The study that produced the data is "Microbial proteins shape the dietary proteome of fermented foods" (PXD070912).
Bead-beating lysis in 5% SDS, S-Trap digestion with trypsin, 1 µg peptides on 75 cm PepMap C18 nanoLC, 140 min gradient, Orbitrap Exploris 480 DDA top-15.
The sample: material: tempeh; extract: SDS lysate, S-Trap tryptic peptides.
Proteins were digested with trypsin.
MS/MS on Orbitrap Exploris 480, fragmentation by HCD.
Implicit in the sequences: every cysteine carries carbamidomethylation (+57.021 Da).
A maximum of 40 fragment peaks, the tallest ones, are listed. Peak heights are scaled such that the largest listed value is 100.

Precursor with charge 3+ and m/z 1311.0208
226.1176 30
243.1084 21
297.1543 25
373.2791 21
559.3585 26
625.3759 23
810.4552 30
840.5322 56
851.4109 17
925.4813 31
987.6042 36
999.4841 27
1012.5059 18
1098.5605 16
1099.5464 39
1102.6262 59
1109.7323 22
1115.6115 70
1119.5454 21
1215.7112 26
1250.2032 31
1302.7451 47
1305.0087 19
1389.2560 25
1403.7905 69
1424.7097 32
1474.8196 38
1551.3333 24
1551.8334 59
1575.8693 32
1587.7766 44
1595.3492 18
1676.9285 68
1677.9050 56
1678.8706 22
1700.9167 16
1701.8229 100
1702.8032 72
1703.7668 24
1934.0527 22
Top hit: LRQNIGQN[Deamidated]SSPDIYNPQAGSITTATSLDFPALWLLK, probability 0.95
Modified residues: deamidation on N8
Error: +6.2 ppm
Ion assignments: int. PQ 226.1176, int. QN 243.1084, int. PQA 297.1543, y(3) 373.2791, y(4) 559.3585, b(5) 625.3759, b(7) 810.4552, y(7) 840.5322, b(15)++ 851.4109, b(8) 925.4813, y(8) 987.6042, b(18)++ 999.4841, b(9) 1012.5059, b(10) 1099.5464, y(9) 1102.6262, y(21)++ 1115.6115, b(21)-NH3++ 1119.5454, y(10) 1215.7112, y(11) 1302.7451, p-H2O+++ 1305.0087, y(12) 1403.7905, b(13) 1424.7097, y(13) 1474.8196, y(14) 1575.8693, b(14) 1587.7766, y(15) 1676.9285, b(15) 1701.8229, y(18) 1934.0527